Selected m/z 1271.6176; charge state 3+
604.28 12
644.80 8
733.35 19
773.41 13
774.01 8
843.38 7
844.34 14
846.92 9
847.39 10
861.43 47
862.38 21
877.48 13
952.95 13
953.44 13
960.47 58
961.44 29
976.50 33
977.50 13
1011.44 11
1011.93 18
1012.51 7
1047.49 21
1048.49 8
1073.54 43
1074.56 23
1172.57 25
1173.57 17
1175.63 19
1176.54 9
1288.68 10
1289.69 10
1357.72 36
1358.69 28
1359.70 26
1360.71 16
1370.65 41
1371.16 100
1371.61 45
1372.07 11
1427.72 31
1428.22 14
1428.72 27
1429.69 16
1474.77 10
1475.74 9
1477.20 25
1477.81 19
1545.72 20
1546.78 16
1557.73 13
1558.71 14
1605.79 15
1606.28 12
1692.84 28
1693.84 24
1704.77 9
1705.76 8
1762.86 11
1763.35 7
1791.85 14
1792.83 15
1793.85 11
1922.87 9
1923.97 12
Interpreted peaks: 604.28: y6, 733.35: y7, 861.43: y8, 960.47: y9, 1073.54: y10, 1172.57: y11, 1357.72: y13, 1428.72: y14, 1557.73: y15, 1704.77: y16, 1791.85: y17, 877.48: b6, 976.50: b7, 1047.49: b8, 1175.63: b9, 1288.68: b10, 1474.77: b12, 1545.72: b13, 773.41: b13^2, 1692.84: b14, 1922.87: b16, 1011.44: b17^2, 1371.16: b24^2, 1605.79: b28^2, 843.38: y8-H2O, 844.34: y8-NH3, 862.38: y8 13C, 961.44: y9 13C, 977.50: b7 13C, 1048.49: b8 13C, 1074.56: y10 13C, 1173.57: y11 13C, 1176.54: b9 13C, 1358.69: y13 13C, 1429.69: y14 13C, 1475.74: b12 13C, 1546.78: b13 13C, 1558.71: y15 13C, 1693.84: b14 13C, 1705.76: y16 13C, 1792.83: y17 13C, 1923.97: b16 13C
Best hit: [TMTpro]-EADDAAVAQLADAFTEVSFEAGQVIVQEGDAADR
Estimated confidence: 0.99
Modifications: a TMTpro tag on the N-terminus
Molecular formula: C157[13C]7H255N41[15N]2O61
Precursor error: -1.0 ppm
Matched intensity: 71%
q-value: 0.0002

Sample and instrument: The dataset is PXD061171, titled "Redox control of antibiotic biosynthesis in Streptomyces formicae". Organism: Streptomyces formicae. The sample: material: whole-cell biomass; medium: SFM agar; time: 5 days growth. Proteolytic enzyme: trypsin. Acquisition details: instrument Orbitrap Eclipse, fragmentation CID. Fragment masses are of low resolution, good to about 0.5 m/z.